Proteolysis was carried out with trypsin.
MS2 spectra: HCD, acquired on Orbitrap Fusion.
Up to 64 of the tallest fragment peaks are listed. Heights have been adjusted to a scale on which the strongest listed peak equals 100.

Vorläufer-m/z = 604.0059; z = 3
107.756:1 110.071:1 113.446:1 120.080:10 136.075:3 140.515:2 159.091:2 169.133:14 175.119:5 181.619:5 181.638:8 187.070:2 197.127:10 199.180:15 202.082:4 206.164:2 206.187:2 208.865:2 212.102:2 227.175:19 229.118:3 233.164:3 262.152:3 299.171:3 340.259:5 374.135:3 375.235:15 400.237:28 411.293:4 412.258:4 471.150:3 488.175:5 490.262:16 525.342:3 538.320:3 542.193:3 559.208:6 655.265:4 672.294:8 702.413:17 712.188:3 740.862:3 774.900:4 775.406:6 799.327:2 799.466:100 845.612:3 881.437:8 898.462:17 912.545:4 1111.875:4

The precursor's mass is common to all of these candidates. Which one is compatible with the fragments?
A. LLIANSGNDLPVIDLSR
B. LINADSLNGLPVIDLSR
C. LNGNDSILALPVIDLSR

It is A, LLIANSGNDLPVIDLSR.

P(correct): 0.99
Peak assignments: internal PV-CO 169.133 | y1 175.119 | internal PV 197.127 | a2 199.180 | internal NS 202.082 | b2 227.175 | internal DL 229.118 | y2 262.152 | internal IAN 299.171 | b3 340.259 | y3 375.235 | y7++ 400.237 | b4 411.293 | internal LIAN 412.258 | y4 490.262 | b5 525.342 | internal PVIDL 538.320 | y6 702.413 | y7 799.466 | b9-NH3 881.437 | b9 898.462 | y8 912.545